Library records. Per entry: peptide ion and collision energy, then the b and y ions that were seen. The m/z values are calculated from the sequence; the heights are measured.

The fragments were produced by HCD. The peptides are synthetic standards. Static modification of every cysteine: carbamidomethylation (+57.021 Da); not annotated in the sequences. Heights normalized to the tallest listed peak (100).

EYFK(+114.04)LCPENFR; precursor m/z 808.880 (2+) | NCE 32
[1324.647,12] [y9]
[1177.578,25] [y8]
[955.434,3] [b6]
[935.440,100] [y7]
[822.356,95] [y6]
[795.404,2] [b5]
[682.320,3] [b4]
[662.827,9] [y9^2+]
[662.326,86] [y5]
[589.293,9] [y8^2+]
[436.230,9] [y3]
[322.187,4] [y2]
[293.113,12] [b2]
[175.119,6] [y1]

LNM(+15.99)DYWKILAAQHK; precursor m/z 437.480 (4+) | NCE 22
[1080.518,1] [b8]
[967.434,3] [b7]
[839.339,2] [b6]
[780.473,3] [y7]
[760.390,3] [y12^2+]
[686.872,14] [y11^2+]
[667.389,11] [y6]
[653.260,2] [b5]
[632.823,2] [b10^2+]
[629.359,5] [y10^2+]
[597.305,4] [b9^2+]
[554.305,29] [y5]
[547.827,10] [y9^2+]
[545.277,100] [y13^3+]
[540.763,9] [b8^2+]
[534.270,6] [b13^3+]
[507.262,34] [y12^3+]
[490.197,5] [b4]
[484.221,3] [b7^2+]
[483.267,24] [y4]
[458.251,4] [y11^3+]
[454.787,7] [y8^2+]
[419.908,15] [y10^3+]
[412.230,5] [y3]
[390.740,5] [y7^2+]
[365.554,2] [y9^3+]
[334.198,5] [y6^2+]
[284.172,4] [y2]
[277.656,4] [y5^2+]
[242.137,7] [y4^2+]
[228.134,7] [b2]
[147.113,6] [y1]

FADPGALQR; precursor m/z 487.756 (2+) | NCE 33
[827.437,5] [y8]
[756.400,13] [y7]
[641.373,100] [y6]
[544.320,22] [y5]
[487.299,8] [y4]
[416.262,5] [y3]
[378.704,2] [y7^2+]
[334.140,10] [b3]
[321.190,26] [y6^2+]
[303.178,3] [y2]
[219.113,17] [b2]
[175.119,7] [y1]

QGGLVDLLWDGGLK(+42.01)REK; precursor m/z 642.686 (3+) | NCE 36
[1471.790,2] [y12]
[1356.763,2] [y11]
[1243.679,17] [y10]
[1130.595,74] [y9]
[944.516,94] [y8]
[870.986,2] [y15^2+]
[829.489,100] [y7]
[785.933,11] [y13^2+]
[772.468,13] [y6]
[736.399,28] [y12^2+]
[715.446,6] [y5]
[683.372,5] [b7]
[678.885,16] [y11^2+]
[622.343,24] [y10^2+]
[602.362,13] [y4]
[570.288,3] [b6]
[565.801,36] [y9^2+]
[472.762,11] [y8^2+]
[432.257,9] [y3]
[415.248,25] [y7^2+]
[386.737,4] [y6^2+]
[356.193,2] [b4]
[243.109,8] [b3]
[186.087,7] [b2]
[147.113,8] [y1]

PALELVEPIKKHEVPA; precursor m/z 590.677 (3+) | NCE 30
[1147.647,1] [y10]
[1018.604,4] [y9]
[962.556,4] [b9]
[836.985,7] [y15^2+]
[808.468,2] [y7]
[801.467,12] [y14^2+]
[792.461,24] [b14^2+]
[752.419,7] [b7]
[744.925,8] [y13^2+]
[742.927,6] [b13^2+]
[680.403,6] [y12^2+]
[623.861,2] [y11^2+]
[623.376,9] [b6]
[574.327,2] [y10^2+]
[524.308,14] [b5]
[509.806,7] [y9^2+]
[411.224,15] [b4]
[286.176,4] [y3]
[282.181,10] [b3]
[187.108,100] [y2]
[169.097,27] [b2]

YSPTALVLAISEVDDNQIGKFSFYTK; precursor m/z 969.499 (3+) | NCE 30
[1877.892,5] [y16]
[1661.817,3] [y14]
[1562.749,20] [y13]
[1447.722,15] [y12]
[1332.695,19] [y11]
[1328.697,15] [y24^2+]
[1280.171,7] [y23^2+]
[1229.647,23] [y22^2+]
[1218.652,9] [y10]
[1194.128,27] [y21^2+]
[1137.586,55] [y20^2+]
[1090.593,26] [y9]
[1088.052,100] [y19^2+]
[1031.510,81] [y18^2+]
[995.991,60] [y17^2+]
[977.509,64] [y8]
[939.449,75] [y16^2+]
[920.488,10] [y7]
[916.514,8] [b9]
[895.933,18] [y15^2+]
[845.477,9] [b8]
[831.412,27] [y14^2+]
[792.393,32] [y6]
[781.878,16] [y13^2+]
[732.393,14] [b7]
[724.364,9] [y12^2+]
[666.851,8] [y11^2+]
[645.324,35] [y5]
[633.324,19] [b6]
[609.830,3] [y10^2+]
[558.292,18] [y4]
[520.240,15] [b5]
[411.224,35] [y3]
[251.103,27] [b2]
[248.160,40] [y2]
[147.113,15] [y1]

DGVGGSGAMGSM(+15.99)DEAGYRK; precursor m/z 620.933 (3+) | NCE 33
[1260.535,19] [y11]
[1129.494,45] [y10]
[1072.473,15] [y9]
[985.441,8] [y8]
[844.872,7] [y17^2+]
[838.405,24] [y7]
[795.338,100] [y16^2+]
[766.827,18] [y15^2+]
[738.316,19] [y14^2+]
[723.378,28] [y6]
[694.800,23] [y13^2+]
[666.290,16] [y12^2+]
[630.771,28] [y11^2+]
[594.336,20] [y5]
[565.251,17] [y10^2+]
[523.299,14] [y4]
[466.277,5] [y3]
[329.146,5] [b4]
[303.214,7] [y2]
[272.124,18] [b3]
[262.153,5] [y4^2+]
[173.056,18] [b2]
[147.113,18] [y1]

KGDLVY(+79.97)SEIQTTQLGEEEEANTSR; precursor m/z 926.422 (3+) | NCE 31
[1415.645,4] [b12]
[1362.613,10] [y12]
[1314.598,8] [b11]
[1296.571,8] [y22^2+]
[1234.555,37] [y11]
[1213.550,23] [b10]
[1121.471,100] [y10]
[1085.491,48] [b9]
[1064.449,19] [y9]
[972.407,42] [b8]
[935.406,27] [y8]
[843.365,7] [b7]
[828.898,10] [b14^2+]
[806.364,24] [y7]
[756.333,12] [b6]
[681.810,6] [y12^2+]
[677.321,20] [y6]
[657.802,8] [b11^2+]
[607.279,6] [b10^2+]
[548.279,18] [y5]
[543.249,5] [b9^2+]
[513.303,10] [b5]
[477.242,9] [y4]
[363.199,6] [y3]
[301.151,3] [b3]
[262.151,6] [y2]
[175.119,6] [y1]

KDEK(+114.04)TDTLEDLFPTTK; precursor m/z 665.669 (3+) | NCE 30
[1289.586,4] [b10]
[1279.642,1] [y11]
[1174.559,3] [b9]
[1164.615,3] [y10]
[1063.567,10] [y9]
[1045.516,16] [b8]
[950.483,69] [y8]
[932.432,36] [b7]
[831.384,18] [b6]
[821.440,62] [y7]
[775.373,3] [b12^2+]
[716.357,8] [b5]
[706.413,25] [y6]
[701.838,4] [b11^2+]
[645.296,20] [b10^2+]
[615.310,9] [b4]
[593.329,55] [y5]
[587.783,7] [b9^2+]
[532.287,1] [y9^2+]
[523.262,11] [b8^2+]
[466.720,15] [b7^2+]
[446.261,100] [y4]
[416.196,4] [b6^2+]
[373.172,5] [b3]
[358.682,1] [b5^2+]
[349.208,6] [y3]
[297.168,1] [y5^2+]
[248.160,11] [y2]
[244.129,4] [b2]
[147.113,5] [y1]

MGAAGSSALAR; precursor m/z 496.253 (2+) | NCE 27
[860.458,57] [y10]
[803.437,23] [y9]
[732.400,59] [y8]
[661.363,100] [y7]
[604.341,24] [y6]
[517.309,17] [y5]
[475.197,1] [b6]
[430.733,3] [y10^2+]
[430.277,8] [y4]
[402.222,5] [y9^2+]
[388.165,2] [b5]
[366.704,3] [y8^2+]
[359.240,3] [y3]
[331.143,14] [b4]
[260.106,60] [b3]
[246.156,4] [y2]
[189.069,32] [b2]
[175.119,3] [y1]

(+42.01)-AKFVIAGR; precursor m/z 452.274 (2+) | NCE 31
[790.493,3] [y7]
[662.398,100] [y6]
[601.371,1] [b5]
[515.330,86] [y5]
[488.287,7] [b4]
[416.262,50] [y4]
[395.750,25] [y7^2+]
[389.218,23] [b3]
[303.178,16] [y3]
[242.150,10] [b2]
[232.140,4] [y2]
[175.119,5] [y1]